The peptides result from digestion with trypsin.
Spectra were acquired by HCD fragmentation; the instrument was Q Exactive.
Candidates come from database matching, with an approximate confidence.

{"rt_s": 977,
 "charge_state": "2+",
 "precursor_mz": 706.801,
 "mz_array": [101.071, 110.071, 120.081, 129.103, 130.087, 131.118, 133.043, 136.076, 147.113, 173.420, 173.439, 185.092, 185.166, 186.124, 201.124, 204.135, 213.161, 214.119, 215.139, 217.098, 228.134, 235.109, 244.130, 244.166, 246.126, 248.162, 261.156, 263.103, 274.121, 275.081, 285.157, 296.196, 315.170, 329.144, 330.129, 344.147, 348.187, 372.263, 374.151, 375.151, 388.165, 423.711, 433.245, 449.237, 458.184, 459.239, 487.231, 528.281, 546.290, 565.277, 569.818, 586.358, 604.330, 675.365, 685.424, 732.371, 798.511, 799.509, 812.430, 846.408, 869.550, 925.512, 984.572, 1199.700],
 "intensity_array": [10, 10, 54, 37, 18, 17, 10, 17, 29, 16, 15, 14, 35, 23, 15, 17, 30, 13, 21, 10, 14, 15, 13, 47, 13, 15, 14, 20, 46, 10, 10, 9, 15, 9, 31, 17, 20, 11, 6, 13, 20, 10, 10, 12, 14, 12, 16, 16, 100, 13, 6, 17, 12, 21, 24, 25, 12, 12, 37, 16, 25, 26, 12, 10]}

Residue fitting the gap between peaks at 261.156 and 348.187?
Difference 87.031, in line with serine (S) (residue mass 87.032).

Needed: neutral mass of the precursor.
Multiplying (m/z − 1.00728) by 2 gives a neutral mass of 1411.587 Da.

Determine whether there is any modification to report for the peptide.
Yes, the peptide carries carbamidomethylation on C6.

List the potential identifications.
FDSGNC(+57.02)WPTSGGK (prob. 0.98)

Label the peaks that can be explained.
546.290 → y6+
120.081 → Imm-F
129.103 → y1-H2O+
147.113 → y1+
732.371 → y7+
186.124 → y2-H2O+
348.187 → y4+
263.103 → b2+
130.087 → y1-NH3+
204.135 → y2+
528.281 → y6-H2O+
235.109 → a2+
261.156 → y3+
244.130 → y3-NH3+
449.237 → y5+
133.043 → Imm-C(cam)

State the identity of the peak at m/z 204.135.
The ion y2+ accounts for m/z 204.135: the last 2 residues (GK), charge 1+.

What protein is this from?
Probable inactive purple acid phosphatase 24 (PAP24, Q8H1R2), residues 90 to 102 (not unique: other genes encoding it, 3).

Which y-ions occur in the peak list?
y1, y2, y3, y4, y5, y6 and y7.

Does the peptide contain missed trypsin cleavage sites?
No, none.